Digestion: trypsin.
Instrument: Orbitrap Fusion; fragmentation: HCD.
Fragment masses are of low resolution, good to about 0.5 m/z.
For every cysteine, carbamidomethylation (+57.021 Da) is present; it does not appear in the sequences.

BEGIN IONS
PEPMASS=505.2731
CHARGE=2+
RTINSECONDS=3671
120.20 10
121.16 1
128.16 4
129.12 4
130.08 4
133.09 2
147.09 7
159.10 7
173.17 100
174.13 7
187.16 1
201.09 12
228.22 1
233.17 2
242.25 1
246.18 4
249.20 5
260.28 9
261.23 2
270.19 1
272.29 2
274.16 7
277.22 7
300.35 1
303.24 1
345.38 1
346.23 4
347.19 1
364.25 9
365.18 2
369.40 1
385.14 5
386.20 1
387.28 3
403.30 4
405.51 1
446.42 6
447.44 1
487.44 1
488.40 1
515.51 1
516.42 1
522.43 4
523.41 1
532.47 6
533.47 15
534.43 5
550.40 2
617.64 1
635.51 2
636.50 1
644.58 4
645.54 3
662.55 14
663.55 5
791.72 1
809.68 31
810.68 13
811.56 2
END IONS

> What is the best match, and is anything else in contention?
SLFESWLK
Confidence: 99%

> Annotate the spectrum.
Imm-F 120.20
y1 147.09
Imm-W 159.10
a2 173.17
b2 201.09
y2 260.28
y3 446.42
y3 isotope 447.44
y4 533.47
y4 isotope 534.43
y5-H2O 644.58
y5 662.55
y5 isotope 663.55
y6 809.68
y6 isotope 810.68

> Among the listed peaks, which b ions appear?
b2.

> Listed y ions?
y1, y2, y3, y4, y5 and y6.

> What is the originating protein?
N-acetylated-alpha-linked acidic dipeptidase 2 (NAALAD2, A0A8D1G8N6), residues 482 to 489; the same sequence is also encoded elsewhere (other genes: 10).

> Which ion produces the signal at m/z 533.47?
The signal at m/z 533.47 corresponds to y4, namely the last 4 residues (SWLK), charge 1+.